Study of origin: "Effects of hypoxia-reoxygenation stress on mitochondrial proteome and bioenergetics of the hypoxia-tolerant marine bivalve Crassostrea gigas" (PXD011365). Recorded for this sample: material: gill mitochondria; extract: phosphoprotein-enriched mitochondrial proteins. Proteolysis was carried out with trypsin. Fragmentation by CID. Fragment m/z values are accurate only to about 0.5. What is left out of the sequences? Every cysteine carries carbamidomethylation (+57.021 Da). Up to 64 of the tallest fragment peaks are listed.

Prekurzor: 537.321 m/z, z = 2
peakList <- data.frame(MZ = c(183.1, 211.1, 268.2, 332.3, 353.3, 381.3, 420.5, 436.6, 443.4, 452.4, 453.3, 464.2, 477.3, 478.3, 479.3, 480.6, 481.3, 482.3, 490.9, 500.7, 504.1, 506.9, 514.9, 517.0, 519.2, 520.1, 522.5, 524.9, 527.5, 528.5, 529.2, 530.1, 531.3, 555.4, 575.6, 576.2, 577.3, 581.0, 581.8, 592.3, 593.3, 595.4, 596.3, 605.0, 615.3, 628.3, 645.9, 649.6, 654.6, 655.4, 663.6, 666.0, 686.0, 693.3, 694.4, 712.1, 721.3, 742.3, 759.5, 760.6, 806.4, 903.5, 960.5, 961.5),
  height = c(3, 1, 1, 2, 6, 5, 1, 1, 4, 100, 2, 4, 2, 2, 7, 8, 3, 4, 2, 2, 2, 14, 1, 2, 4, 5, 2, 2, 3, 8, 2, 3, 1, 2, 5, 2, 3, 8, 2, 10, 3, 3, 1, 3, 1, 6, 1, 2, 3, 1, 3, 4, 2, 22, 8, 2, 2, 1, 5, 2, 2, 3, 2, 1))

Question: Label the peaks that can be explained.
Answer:
- y(8)(2+), 452.4
- y(6), 693.3
- y(5), 592.3
- y(6) M+1, 694.4
- y(4), 479.3
- a(4), 353.3
- b(4), 381.3
- b(5)-H2O, 464.2
- b(5), 482.3
- y(5) M+1, 593.3
- b(6), 595.4
- b(6)-H2O, 577.3
- y(8), 903.5
- y(9), 960.5
- y(9) M+1, 961.5
- b(6) M+1, 596.3

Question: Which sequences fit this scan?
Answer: LGPITIFNAK (prob. 0.99)

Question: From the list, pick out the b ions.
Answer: b4, b5 and b6.

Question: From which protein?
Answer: Rhophilin-2 (A0A8W8KG06), residues 497 to 506 (shared; other genes: 2).

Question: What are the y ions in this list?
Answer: y4, y5, y6, y8 and y9.